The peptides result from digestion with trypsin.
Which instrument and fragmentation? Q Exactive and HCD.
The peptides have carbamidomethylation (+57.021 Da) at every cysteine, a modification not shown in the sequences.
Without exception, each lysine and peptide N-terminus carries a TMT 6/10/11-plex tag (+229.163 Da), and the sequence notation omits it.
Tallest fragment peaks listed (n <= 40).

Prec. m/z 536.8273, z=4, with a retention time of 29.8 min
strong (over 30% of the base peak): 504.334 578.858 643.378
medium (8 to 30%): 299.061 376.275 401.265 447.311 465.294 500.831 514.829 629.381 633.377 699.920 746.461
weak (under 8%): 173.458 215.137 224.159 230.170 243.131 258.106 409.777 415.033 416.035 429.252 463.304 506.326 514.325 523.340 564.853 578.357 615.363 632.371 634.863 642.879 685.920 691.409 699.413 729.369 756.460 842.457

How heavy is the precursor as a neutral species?
The value is 2143.280 Da, the product of (m/z − 1.00728) and 4.

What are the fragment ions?
y1+ (376.275); y2+ (447.311); y2++ (224.159); y3+ (504.334); y4+ (633.377); y5+ (746.461); b3++ (401.265); b4++ (465.294); b5++ (514.829); b6++ (578.858); b7++ (643.378); b8++ (699.920); b9++ (756.460); y4-H2O+ (615.363); b7-NH3++ (634.863); b8-NH3++ (691.409); internal EI-CO (215.137); internal EI (243.131); internal QE (258.106); tag ion (230.170)

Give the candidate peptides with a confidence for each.
VKDQVQEILEGAK (99%)

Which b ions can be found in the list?
b3, b4, b5, b6, b7, b8 and b9.

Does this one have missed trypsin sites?
1 altogether: after K2.

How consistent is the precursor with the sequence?
The error is -0.9 ppm, given a calculated m/z of 536.8278.